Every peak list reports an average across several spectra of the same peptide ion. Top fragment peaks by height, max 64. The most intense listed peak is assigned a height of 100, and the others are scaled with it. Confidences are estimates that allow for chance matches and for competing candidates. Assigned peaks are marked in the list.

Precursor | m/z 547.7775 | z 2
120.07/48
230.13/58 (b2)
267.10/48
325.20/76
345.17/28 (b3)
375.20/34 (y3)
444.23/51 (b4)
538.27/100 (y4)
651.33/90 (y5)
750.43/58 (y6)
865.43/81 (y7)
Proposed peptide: TQDVLYEAR (prob. 0.99)
Elemental formula: C47H75N13O17
Monoisotopic mass: 1093.5404 Da
Intensity explained: 75%
Protein's organism: Rattus norvegicus

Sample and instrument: Species: Rattus norvegicus. For these spectra the fragmentation method was CID. Fragment masses are of low resolution, good to about 0.5 m/z.